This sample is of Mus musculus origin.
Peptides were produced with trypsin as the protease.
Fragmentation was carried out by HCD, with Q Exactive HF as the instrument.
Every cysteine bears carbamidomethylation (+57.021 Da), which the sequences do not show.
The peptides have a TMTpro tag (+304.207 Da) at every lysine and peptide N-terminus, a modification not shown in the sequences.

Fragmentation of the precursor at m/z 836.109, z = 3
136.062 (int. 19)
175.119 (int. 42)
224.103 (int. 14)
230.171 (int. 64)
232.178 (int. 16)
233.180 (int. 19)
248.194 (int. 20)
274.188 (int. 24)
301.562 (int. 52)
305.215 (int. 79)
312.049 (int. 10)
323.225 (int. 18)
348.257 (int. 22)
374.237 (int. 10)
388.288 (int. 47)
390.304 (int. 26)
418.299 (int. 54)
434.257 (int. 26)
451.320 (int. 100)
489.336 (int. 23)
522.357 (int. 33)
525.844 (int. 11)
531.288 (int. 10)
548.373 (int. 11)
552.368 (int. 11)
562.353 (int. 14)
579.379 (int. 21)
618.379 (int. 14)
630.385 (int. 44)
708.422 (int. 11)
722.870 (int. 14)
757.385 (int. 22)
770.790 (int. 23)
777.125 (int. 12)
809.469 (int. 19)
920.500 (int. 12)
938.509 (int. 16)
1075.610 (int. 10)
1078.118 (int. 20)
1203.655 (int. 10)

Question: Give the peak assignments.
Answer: {"451.320": "y1", "305.215": "whole tag", "418.299": "b1", "390.304": "a1", "489.336": "b2", "579.379": "y2", "809.469": "y4", "938.509": "y5", "618.379": "b3", "562.353": "y2-NH3", "920.500": "y5-H2O", "708.422": "y3", "525.844": "b4²⁺"}

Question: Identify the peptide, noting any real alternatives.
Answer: IAEKGS[Phospho]T[Phospho]IETEQK
Assignment confidence: confident, 99%

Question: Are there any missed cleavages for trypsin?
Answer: The missed-cleavage count is 1, with no cut after K4.

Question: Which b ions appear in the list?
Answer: b1, b2, b3 and b4.

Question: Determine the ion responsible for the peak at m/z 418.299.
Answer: m/z 418.299 corresponds to b1, i.e. the first residue (I), charge 1+.